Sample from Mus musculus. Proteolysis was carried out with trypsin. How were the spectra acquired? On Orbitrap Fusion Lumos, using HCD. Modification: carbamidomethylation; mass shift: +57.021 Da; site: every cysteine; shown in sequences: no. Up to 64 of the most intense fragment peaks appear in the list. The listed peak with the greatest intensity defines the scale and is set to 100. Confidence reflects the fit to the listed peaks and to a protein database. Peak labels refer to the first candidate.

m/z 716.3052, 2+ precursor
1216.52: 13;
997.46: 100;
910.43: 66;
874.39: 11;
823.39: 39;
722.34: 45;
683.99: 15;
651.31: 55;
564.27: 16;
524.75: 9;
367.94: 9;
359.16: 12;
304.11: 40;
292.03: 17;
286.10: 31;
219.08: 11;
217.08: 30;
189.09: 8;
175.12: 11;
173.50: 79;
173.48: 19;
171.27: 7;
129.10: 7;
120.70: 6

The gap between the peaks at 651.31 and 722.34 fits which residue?
A residue mass of 71.04, that of alanine (A), matches the observed gap of 71.03.

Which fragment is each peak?
mz,ion
175.12,y1
564.27,y5
651.31,y6
722.34,y7
823.39,y8
910.43,y9
997.46,y10
217.08,b2
304.11,b3
286.10,b3-H2O
189.09,a2
219.08,int SM

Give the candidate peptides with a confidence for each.
TDSMSSTASSTSNR
Probability: 99%

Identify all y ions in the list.
y1, y5, y6, y7, y8, y9 and y10.

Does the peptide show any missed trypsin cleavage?
Missed sites: 0.